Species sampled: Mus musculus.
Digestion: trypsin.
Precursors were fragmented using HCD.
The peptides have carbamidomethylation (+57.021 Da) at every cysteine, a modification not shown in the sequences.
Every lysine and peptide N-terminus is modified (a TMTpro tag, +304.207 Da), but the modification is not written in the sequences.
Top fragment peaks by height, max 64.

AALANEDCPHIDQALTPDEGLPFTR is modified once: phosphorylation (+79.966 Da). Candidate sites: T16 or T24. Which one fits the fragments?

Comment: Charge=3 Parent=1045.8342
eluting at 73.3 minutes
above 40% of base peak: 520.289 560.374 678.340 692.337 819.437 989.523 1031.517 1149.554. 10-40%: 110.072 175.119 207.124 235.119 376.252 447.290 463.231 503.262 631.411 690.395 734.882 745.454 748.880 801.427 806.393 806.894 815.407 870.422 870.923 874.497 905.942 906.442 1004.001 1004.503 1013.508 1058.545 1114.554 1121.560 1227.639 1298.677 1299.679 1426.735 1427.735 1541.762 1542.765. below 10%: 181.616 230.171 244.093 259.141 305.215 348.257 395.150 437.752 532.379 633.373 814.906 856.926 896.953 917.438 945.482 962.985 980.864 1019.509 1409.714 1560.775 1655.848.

A fit to y4 at 520.289, y7 at 819.437 and y9 at 1031.517 is obtained with T16 and not with T24. T16 carries the modification: AALANEDCPHIDQALT(ph)PDEGLPFTR.

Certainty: 0.99
Peaks accounted for: y9 (1031.517), y7 (819.437), b3 (560.374), b10++ (692.337), b7 (989.523), y4 (520.289), b8 (1149.554), b4 (631.411), y6 (690.395), internal PH-CO (207.124), b2 (447.290), b12++ isotope (806.894), y9-H2O (1013.508), b1 (376.252), b12++ (806.393), b13++ isotope (870.923), internal PH (235.119), y10-H3PO4 (1114.554), b16-H3PO4++ isotope (1004.503), y14-H3PO4 isotope (1542.765), y4-NH3 (503.262), b14++ isotope (906.442), b13++ (870.422), b5 (745.454), y11-H3PO4 (1227.639), y14-H3PO4 (1541.762), y1 (175.119), b6 (874.497), b14++ (905.942), a8 (1121.560), b11++ (748.880), y12-H3PO4 isotope (1299.679), Imm-H (110.072), b16-H3PO4++ (1004.001), internal PHID (463.231), y7-H2O (801.427), y12-H3PO4 (1298.677), y13-H3PO4 isotope (1427.735), y13-H3PO4 (1426.735), a1 (348.257), internal NE (244.093), internal CPH (395.150), cleaved tag (305.215), a3 (532.379), y8-NH3 (917.438), y5 (633.373), y2-NH3 (259.141)